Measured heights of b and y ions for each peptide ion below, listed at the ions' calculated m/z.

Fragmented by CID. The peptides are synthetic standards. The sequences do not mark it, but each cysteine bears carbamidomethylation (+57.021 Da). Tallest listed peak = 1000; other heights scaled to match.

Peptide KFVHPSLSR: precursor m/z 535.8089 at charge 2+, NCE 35
> mz 559.320 abund 1000 [y5]
> mz 471.761 abund 560 [y8++]
> mz 696.379 abund 505 [y6]
> mz 696.383 abund 505 [b6]
> mz 512.298 abund 358 [b4]
> mz 795.447 abund 300 [y7]
> mz 348.693 abund 169 [y6++]
> mz 348.695 abund 169 [b6++]
> mz 942.516 abund 151 [y8]
> mz 375.235 abund 91 [y3]
> mz 375.239 abund 91 [b3]
> mz 398.227 abund 46 [y7++]
> mz 462.267 abund 43 [y4]
> mz 276.171 abund 33 [b2]
> mz 896.499 abund 18 [b8]
> mz 175.119 abund 14 [y1]
> mz 280.164 abund 12 [y5++]
> mz 262.151 abund 10 [y2]
> mz 609.351 abund 9 [b5]
> mz 809.467 abund 8 [b7]
> mz 448.753 abund 4 [b8++]
> mz 405.237 abund 3 [b7++]
> mz 305.179 abund 1 [b5++]

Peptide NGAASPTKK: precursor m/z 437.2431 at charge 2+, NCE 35
> mz 631.377 abund 1000 [y6]
> mz 243.109 abund 500 [b3]
> mz 560.340 abund 470 [y5]
> mz 380.222 abund 443 [y8++]
> mz 172.072 abund 203 [b2]
> mz 702.414 abund 182 [y7]
> mz 473.308 abund 177 [y4]
> mz 314.146 abund 136 [b4]
> mz 351.711 abund 133 [y7++]
> mz 401.178 abund 89 [b5]
> mz 727.373 abund 61 [b8]
> mz 759.436 abund 54 [y8]
> mz 147.113 abund 42 [y1]
> mz 376.255 abund 29 [y3]
> mz 275.208 abund 25 [y2]
> mz 316.192 abund 19 [y6++]
> mz 599.278 abund 10 [b7]
> mz 498.231 abund 9 [b6]
> mz 364.190 abund 9 [b8++]
> mz 280.674 abund 7 [y5++]
> mz 237.158 abund 4 [y4++]

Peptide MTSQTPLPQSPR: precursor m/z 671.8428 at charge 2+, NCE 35
> mz 794.452 abund 1000 [y7]
> mz 584.315 abund 561 [y5]
> mz 895.500 abund 350 [y8]
> mz 549.234 abund 239 [b5]
> mz 759.371 abund 167 [b7]
> mz 359.204 abund 90 [y3]
> mz 448.186 abund 84 [b4]
> mz 448.253 abund 84 [y8++]
> mz 984.482 abund 70 [b9]
> mz 555.799 abund 60 [y10++]
> mz 606.323 abund 46 [y11++]
> mz 1071.514 abund 44 [b10]
> mz 1110.590 abund 43 [y10]
> mz 272.172 abund 38 [y2]
> mz 233.095 abund 36 [b2]
> mz 1023.558 abund 35 [y9]
> mz 697.399 abund 26 [y6]
> mz 487.262 abund 24 [y4]
> mz 512.283 abund 13 [y9++]
> mz 1168.567 abund 12 [b11]
> mz 397.730 abund 11 [y7++]
> mz 320.127 abund 8 [b3]
> mz 646.286 abund 7 [b6]
> mz 856.423 abund 6 [b8]
> mz 1211.638 abund 3 [y11]

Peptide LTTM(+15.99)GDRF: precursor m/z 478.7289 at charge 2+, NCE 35
> mz 371.663 abund 1000 [y6++]
> mz 742.319 abund 815 [y6]
> mz 396.189 abund 485 [b7++]
> mz 494.236 abund 455 [y4]
> mz 791.372 abund 447 [b7]
> mz 166.086 abund 326 [y1]
> mz 641.271 abund 260 [y5]
> mz 215.139 abund 215 [b2]
> mz 422.187 abund 161 [y7++]
> mz 437.214 abund 132 [y3]
> mz 322.187 abund 127 [y2]
> mz 843.367 abund 119 [y7]
> mz 463.222 abund 98 [b4]
> mz 635.271 abund 55 [b6]
> mz 321.139 abund 23 [y5++]
> mz 316.187 abund 21 [b3]
> mz 520.244 abund 9 [b5]

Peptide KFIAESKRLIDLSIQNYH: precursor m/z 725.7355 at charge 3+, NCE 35
> mz 1010.565 abund 1000 [b17++]
> mz 1024.052 abund 744 [y17++]
> mz 950.518 abund 708 [y16++]
> mz 893.976 abund 520 [y15++]
> mz 929.033 abund 340 [b16++]
> mz 874.442 abund 309 [y7]
> mz 651.382 abund 237 [b11++]
> mz 793.936 abund 199 [y13++]
> mz 872.012 abund 198 [b15++]
> mz 707.924 abund 195 [b12++]
> mz 807.983 abund 177 [b14++]
> mz 858.457 abund 166 [y14++]
> mz 989.469 abund 130 [y8]
> mz 761.358 abund 109 [y6]
> mz 751.440 abund 108 [b13++]
> mz 593.869 abund 105 [b10++]
> mz 674.326 abund 101 [y5]
> mz 589.334 abund 51 [b5]
> mz 561.242 abund 46 [y4]
> mz 686.373 abund 43 [y11++]
> mz 433.183 abund 42 [y3]
> mz 319.140 abund 35 [y2]
> mz 804.461 abund 35 [b7]
> mz 750.420 abund 33 [y12++]
> mz 389.255 abund 33 [b3]
> mz 460.292 abund 29 [b4]
> mz 676.366 abund 25 [b6]
> mz 537.327 abund 24 [b9++]
> mz 276.171 abund 24 [b2]
> mz 480.785 abund 24 [b8++]
> mz 1301.758 abund 18 [b11]
> mz 1186.731 abund 18 [b10]
> mz 1102.553 abund 17 [y9]
> mz 608.322 abund 15 [y10++]
> mz 1414.842 abund 14 [b12]
> mz 495.238 abund 13 [y8++]
> mz 960.562 abund 10 [b8]
> mz 1215.637 abund 10 [y10]
> mz 1614.958 abund 9 [b14]
> mz 551.780 abund 7 [y9++]
> mz 1073.647 abund 7 [b9]
> mz 381.182 abund 6 [y6++]
> mz 1371.738 abund 6 [y11]
> mz 437.725 abund 5 [y7++]
> mz 295.171 abund 2 [b5++]
> mz 1586.865 abund 2 [y13]
> mz 281.124 abund 1 [y4++]
> mz 1501.874 abund 1 [b13]
> mz 217.095 abund 1 [y3++]
> mz 1499.833 abund 1 [y12]
> mz 1743.016 abund 1 [b15]

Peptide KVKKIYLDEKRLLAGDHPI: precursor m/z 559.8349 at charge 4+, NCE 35
> mz 670.390 abund 1000 [y17+++]
> mz 229.155 abund 197 [y2]
> mz 703.412 abund 183 [y18+++]
> mz 624.857 abund 119 [y11++]
> mz 682.370 abund 110 [y12++]
> mz 738.912 abund 80 [y13++]
> mz 941.033 abund 67 [y16++]
> mz 494.813 abund 65 [b8++]
> mz 936.059 abund 64 [b16++]
> mz 820.444 abund 50 [y14++]
> mz 627.691 abund 47 [y16+++]
> mz 437.300 abund 45 [b7++]
> mz 416.907 abund 42 [y11+++]
> mz 496.288 abund 28 [y9++]
> mz 876.986 abund 28 [y15++]
> mz 492.944 abund 28 [y13+++]
> mz 484.361 abund 26 [b4]
> mz 538.262 abund 24 [y5]
> mz 988.619 abund 24 [b8]
> mz 609.299 abund 20 [y6]
> mz 380.758 abund 19 [b6++]
> mz 597.445 abund 19 [b5]
> mz 366.214 abund 19 [y3]
> mz 547.298 abund 19 [y14+++]
> mz 543.347 abund 15 [b13+++]
> mz 228.171 abund 13 [b2]
> mz 356.266 abund 13 [b3]
> mz 760.508 abund 13 [b6]
> mz 873.592 abund 11 [b7]
> mz 455.249 abund 11 [y12+++]
> mz 623.382 abund 10 [b10++]
> mz 373.225 abund 9 [b9+++]
> mz 878.546 abund 9 [b15++]
> mz 481.241 abund 9 [y4]
> mz 835.467 abund 8 [y8]
> mz 722.383 abund 7 [y7]
> mz 299.226 abund 7 [b5++]
> mz 330.211 abund 7 [b8+++]
> mz 505.652 abund 6 [b12+++]
> mz 1117.662 abund 5 [b9]
> mz 567.026 abund 5 [b14+++]
> mz 1004.589 abund 4 [b17++]
> mz 814.517 abund 4 [b13++]
> mz 331.194 abund 4 [y9+++]
> mz 1248.706 abund 3 [y11]
> mz 991.568 abund 2 [y9]
> mz 850.035 abund 2 [b14++]
> mz 701.432 abund 2 [b11++]
> mz 254.174 abund 2 [b6+++]
> mz 418.237 abund 2 [y8++]
> mz 241.124 abund 2 [y4++]
> mz 291.869 abund 1 [b7+++]
> mz 199.820 abund 1 [b5+++]
> mz 1119.663 abund 1 [y10]
> mz 305.153 abund 1 [y6++]
> mz 1476.817 abund 1 [y13]
> mz 162.125 abund 1 [b4+++]
> mz 560.335 abund 1 [y10++]

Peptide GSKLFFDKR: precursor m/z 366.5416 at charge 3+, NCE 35
> mz 413.235 abund 1000 [y6++]
> mz 303.214 abund 844 [y2]
> mz 418.241 abund 656 [y3]
> mz 477.282 abund 600 [y7++]
> mz 356.692 abund 553 [y5++]
> mz 565.309 abund 385 [y4]
> mz 283.158 abund 381 [y4++]
> mz 175.119 abund 263 [y1]
> mz 533.308 abund 262 [b5]
> mz 386.240 abund 126 [b4]
> mz 152.111 abund 122 [y2++]
> mz 712.378 abund 117 [y5]
> mz 520.798 abund 100 [y8++]
> mz 145.061 abund 87 [b2]
> mz 209.624 abund 75 [y3++]
> mz 795.404 abund 56 [b7]
> mz 825.462 abund 52 [y6]
> mz 267.158 abund 51 [b5++]
> mz 340.692 abund 38 [b6++]
> mz 273.156 abund 38 [b3]
> mz 462.253 abund 34 [b8++]
> mz 680.377 abund 25 [b6]
> mz 398.205 abund 19 [b7++]
> mz 137.081 abund 4 [b3++]

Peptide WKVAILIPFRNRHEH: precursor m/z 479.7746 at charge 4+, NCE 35
> mz 546.776 abund 1000 [y8++]
> mz 659.860 abund 304 [y10++]
> mz 603.318 abund 287 [y9++]
> mz 711.455 abund 243 [b6]
> mz 534.834 abund 235 [b9++]
> mz 364.853 abund 208 [y8+++]
> mz 716.402 abund 132 [y11++]
> mz 577.337 abund 112 [y14+++]
> mz 461.300 abund 96 [b8++]
> mz 440.242 abund 70 [y10+++]
> mz 402.548 abund 70 [y9+++]
> mz 412.773 abund 69 [b7++]
> mz 751.921 abund 67 [y12++]
> mz 587.674 abund 62 [b14+++]
> mz 598.371 abund 60 [b5]
> mz 501.616 abund 44 [y12+++]
> mz 356.231 abund 39 [b6++]
> mz 414.250 abund 39 [b3]
> mz 315.182 abund 32 [b2]
> mz 143.063 abund 27 [y2++]
> mz 578.279 abund 27 [y4]
> mz 824.539 abund 24 [b7]
> mz 299.689 abund 22 [b5++]
> mz 156.077 abund 21 [y1]
> mz 498.250 abund 17 [y7++]
> mz 801.455 abund 17 [y13++]
> mz 422.178 abund 16 [y3]
> mz 446.940 abund 15 [b11+++]
> mz 544.660 abund 13 [b13+++]
> mz 612.884 abund 13 [b10++]
> mz 485.287 abund 12 [b4]
> mz 498.973 abund 11 [b12+++]
> mz 243.147 abund 10 [b4++]
> mz 285.119 abund 7 [y2]
> mz 692.322 abund 7 [y5]
> mz 408.925 abund 7 [b10+++]
> mz 332.502 abund 7 [y7+++]
> mz 424.715 abund 6 [y6++]
> mz 669.906 abund 6 [b11++]
> mz 231.446 abund 6 [y5+++]
> mz 158.094 abund 4 [b2++]
> mz 283.479 abund 2 [y6+++]
> mz 848.423 abund 1 [y6]
> mz 193.431 abund 1 [y4+++]
> mz 141.398 abund 1 [y3+++]
> mz 1092.545 abund 1 [y8]
> mz 881.007 abund 1 [b14++]

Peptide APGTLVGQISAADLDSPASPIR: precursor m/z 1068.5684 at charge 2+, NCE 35
> mz 1299.654 abund 1000 [y13]
> mz 727.410 abund 813 [y7]
> mz 1597.818 abund 646 [y16]
> mz 1412.738 abund 373 [y14]
> mz 1141.585 abund 361 [y11]
> mz 1409.727 abund 348 [b15]
> mz 1212.622 abund 278 [y12]
> mz 955.521 abund 277 [y9]
> mz 956.013 abund 277 [y19++]
> mz 837.483 abund 270 [b9]
> mz 640.378 abund 230 [y6]
> mz 1696.886 abund 219 [y17]
> mz 842.437 abund 193 [y8]
> mz 1181.616 abund 165 [b13]
> mz 1033.050 abund 142 [y21++]
> mz 1540.797 abund 128 [y15]
> mz 995.552 abund 110 [b11]
> mz 724.399 abund 102 [b8]
> mz 539.319 abund 82 [b6]
> mz 1496.759 abund 75 [b16]
> mz 924.515 abund 63 [b10]
> mz 385.256 abund 56 [y3]
> mz 1294.700 abund 46 [b14]
> mz 1751.881 abund 44 [b19]
> mz 472.288 abund 42 [y4]
> mz 440.250 abund 37 [b5]
> mz 1809.970 abund 36 [y18]
> mz 1962.018 abund 29 [b21]
> mz 905.489 abund 28 [y18++]
> mz 1664.849 abund 28 [b18]
> mz 543.325 abund 17 [y5]
> mz 1968.040 abund 16 [y20]
> mz 596.340 abund 13 [b7]
> mz 1593.812 abund 9 [b17]
> mz 799.413 abund 7 [y16++]
> mz 327.166 abund 6 [b4]
> mz 1070.548 abund 6 [y10]
> mz 571.296 abund 5 [y11++]
> mz 770.902 abund 4 [y15++]
> mz 650.331 abund 2 [y13++]

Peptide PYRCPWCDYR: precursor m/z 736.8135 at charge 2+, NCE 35
> mz 1135.445 abund 1000 [b8]
> mz 338.182 abund 557 [y2]
> mz 896.372 abund 57 [y6]
> mz 1056.403 abund 46 [y7]
> mz 417.224 abund 26 [b3]
> mz 1298.508 abund 23 [b9]
> mz 577.255 abund 16 [b4]
> mz 649.758 abund 14 [b9++]
> mz 568.226 abund 13 [b8++]
> mz 860.387 abund 12 [b6]
> mz 606.755 abund 12 [y8++]
> mz 674.308 abund 10 [b5]
> mz 688.287 abund 9 [y9++]
> mz 453.209 abund 8 [y3]
> mz 1020.418 abund 8 [b7]
> mz 400.163 abund 6 [y5++]
> mz 613.240 abund 6 [y4]
> mz 261.123 abund 5 [b2]
> mz 528.705 abund 5 [y7++]
> mz 799.319 abund 3 [y5]
> mz 1212.504 abund 1 [y8]

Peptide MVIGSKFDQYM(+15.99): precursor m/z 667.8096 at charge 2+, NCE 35
> mz 552.755 abund 1000 [y9++]
> mz 991.419 abund 415 [y8]
> mz 1104.503 abund 411 [y9]
> mz 1169.566 abund 207 [b10]
> mz 602.289 abund 188 [y10++]
> mz 1006.503 abund 165 [b9]
> mz 934.398 abund 147 [y7]
> mz 329.117 abund 134 [y2]
> mz 231.116 abund 109 [b2]
> mz 719.271 abund 109 [y5]
> mz 616.349 abund 88 [b6]
> mz 847.365 abund 82 [y6]
> mz 878.444 abund 80 [b8]
> mz 344.200 abund 73 [b3]
> mz 572.202 abund 53 [y4]
> mz 763.417 abund 52 [b7]
> mz 401.222 abund 49 [b4]
> mz 457.175 abund 47 [y3]
> mz 488.254 abund 44 [b5]
> mz 503.755 abund 32 [b9++]
> mz 424.186 abund 13 [y6++]
> mz 382.212 abund 13 [b7++]
> mz 1203.571 abund 9 [y10]

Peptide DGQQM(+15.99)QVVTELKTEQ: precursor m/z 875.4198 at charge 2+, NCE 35
> mz 848.436 abund 1000 [y7]
> mz 802.385 abund 635 [b14++]
> mz 1245.578 abund 610 [b11]
> mz 947.504 abund 570 [y8]
> mz 902.404 abund 514 [b8]
> mz 505.262 abund 502 [y4]
> mz 803.335 abund 430 [b7]
> mz 618.346 abund 406 [y5]
> mz 747.388 abund 293 [y6]
> mz 817.906 abund 287 [y14++]
> mz 1132.494 abund 272 [b10]
> mz 1046.573 abund 175 [y9]
> mz 1003.451 abund 161 [b9]
> mz 1373.673 abund 158 [b12]
> mz 1321.667 abund 132 [y11]
> mz 1174.631 abund 118 [y10]
> mz 704.267 abund 101 [b6]
> mz 737.864 abund 97 [b13++]
> mz 725.366 abund 91 [y12++]
> mz 1474.721 abund 88 [b13]
> mz 377.167 abund 88 [y3]
> mz 789.396 abund 88 [y13++]
> mz 687.340 abund 86 [b12++]
> mz 576.208 abund 65 [b5]
> mz 1603.763 abund 51 [b14]
> mz 429.173 abund 31 [b4]
> mz 1449.725 abund 20 [y12]
> mz 661.337 abund 20 [y11++]
> mz 276.119 abund 18 [y2]
> mz 474.256 abund 14 [y8++]
> mz 301.114 abund 12 [b3]

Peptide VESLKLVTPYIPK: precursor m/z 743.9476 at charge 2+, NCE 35
> mz 1243.730 abund 1000 [b11]
> mz 930.566 abund 672 [y8]
> mz 629.892 abund 516 [y11++]
> mz 718.413 abund 494 [y6]
> mz 817.482 abund 472 [y7]
> mz 244.166 abund 398 [y2]
> mz 617.366 abund 314 [y5]
> mz 670.413 abund 299 [b6]
> mz 870.529 abund 249 [b8]
> mz 769.482 abund 245 [b7]
> mz 1058.661 abund 215 [y9]
> mz 694.413 abund 109 [y12++]
> mz 1130.646 abund 105 [b10]
> mz 316.150 abund 99 [b3]
> mz 484.295 abund 97 [b9++]
> mz 557.329 abund 94 [b5]
> mz 429.234 abund 70 [b4]
> mz 1258.777 abund 55 [y11]
> mz 357.250 abund 54 [y3]
> mz 586.376 abund 51 [y10++]
> mz 529.834 abund 39 [y9++]
> mz 229.118 abund 38 [b2]
> mz 520.313 abund 37 [y4]
> mz 1171.745 abund 34 [y10]
> mz 622.368 abund 21 [b11++]
> mz 385.245 abund 17 [b7++]
> mz 465.787 abund 13 [y8++]
> mz 565.826 abund 12 [b10++]
> mz 1340.782 abund 9 [b12]
> mz 409.245 abund 8 [y7++]
> mz 967.582 abund 4 [b9]
> mz 335.710 abund 3 [b6++]

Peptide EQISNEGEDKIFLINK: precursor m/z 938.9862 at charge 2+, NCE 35
> mz 875.571 abund 1000 [y7]
> mz 874.465 abund 993 [y15++]
> mz 634.392 abund 972 [y5]
> mz 1176.662 abund 941 [y10]
> mz 1243.580 abund 749 [b11]
> mz 810.436 abund 667 [y14++]
> mz 487.324 abund 558 [y4]
> mz 1616.817 abund 552 [b14]
> mz 990.598 abund 490 [y8]
> mz 1506.780 abund 486 [y13]
> mz 374.240 abund 416 [y3]
> mz 747.476 abund 367 [y6]
> mz 753.894 abund 347 [y13++]
> mz 1390.649 abund 338 [b12]
> mz 865.933 abund 284 [b15++]
> mz 1503.733 abund 269 [b13]
> mz 1305.705 abund 254 [y11]
> mz 1419.748 abund 248 [y12]
> mz 1002.401 abund 234 [b9]
> mz 710.378 abund 207 [y12++]
> mz 1130.496 abund 207 [b10]
> mz 887.374 abund 198 [b8]
> mz 1119.641 abund 190 [y9]
> mz 1619.864 abund 178 [y14]
> mz 701.310 abund 143 [b6]
> mz 572.267 abund 143 [b5]
> mz 808.912 abund 113 [b14++]
> mz 758.332 abund 110 [b7]
> mz 560.324 abund 108 [y9++]
> mz 695.828 abund 103 [b12++]
> mz 752.370 abund 90 [b13++]
> mz 622.294 abund 77 [b11++]
> mz 1730.859 abund 67 [b15]
> mz 371.193 abund 54 [b3]
> mz 458.225 abund 43 [b4]
> mz 653.356 abund 34 [y11++]
> mz 565.752 abund 10 [b10++]